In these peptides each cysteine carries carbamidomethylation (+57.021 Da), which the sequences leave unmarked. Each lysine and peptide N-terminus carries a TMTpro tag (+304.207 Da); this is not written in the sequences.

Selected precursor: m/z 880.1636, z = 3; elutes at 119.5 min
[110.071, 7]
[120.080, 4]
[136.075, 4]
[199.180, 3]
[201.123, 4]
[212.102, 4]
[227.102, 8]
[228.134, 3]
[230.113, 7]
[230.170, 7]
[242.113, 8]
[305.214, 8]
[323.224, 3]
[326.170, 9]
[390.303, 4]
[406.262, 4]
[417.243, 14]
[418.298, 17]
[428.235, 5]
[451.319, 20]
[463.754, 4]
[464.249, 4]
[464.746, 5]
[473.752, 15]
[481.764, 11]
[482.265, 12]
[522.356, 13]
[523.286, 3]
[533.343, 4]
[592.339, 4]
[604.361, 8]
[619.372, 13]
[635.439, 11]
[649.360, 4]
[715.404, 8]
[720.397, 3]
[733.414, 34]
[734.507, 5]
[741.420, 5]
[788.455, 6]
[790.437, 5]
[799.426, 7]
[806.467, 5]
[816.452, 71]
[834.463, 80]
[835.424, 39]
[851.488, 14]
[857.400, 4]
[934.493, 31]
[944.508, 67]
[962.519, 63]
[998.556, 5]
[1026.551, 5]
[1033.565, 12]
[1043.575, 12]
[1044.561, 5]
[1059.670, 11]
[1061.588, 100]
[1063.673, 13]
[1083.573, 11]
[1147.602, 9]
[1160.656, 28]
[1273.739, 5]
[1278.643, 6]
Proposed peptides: {"TWGADVVNMTTVPEVVLAK": "firm"}
PTMs: only the fixed ones
Precursor error: -0.3 ppm
Explained intensity: 20%
Protein: S-methyl-5'-thioadenosine phosphorylase (Mtap, Q9CQ65)
Residues whose order the peaks leave open: T10-V12, P13-V15
Peak annotations: 451.319 = y1 +K, 522.356 = y2 +A, 635.439 = y3 +L, 734.507 = y4 +V, 1059.670 = y7 +PEV, 406.262 = b1 +T, 592.339 = b2 +W, 649.360 = b3 +G, 720.397 = b4 +A, 835.424 = b5 +D, 934.493 = b6 +V, 1033.565 = b7 +V, 1147.602 = b8 +N, 1278.643 = b9 +M, 305.214 = whole tag

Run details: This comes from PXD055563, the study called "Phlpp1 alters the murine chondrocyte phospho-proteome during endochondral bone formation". Sampled organism(s): Mus musculus. Conditions of this sample: material: chondrocytes; extract: total protein (unenriched); fraction: 12. Proteins were cut into peptides with trypsin. Measured on Orbitrap Fusion Lumos.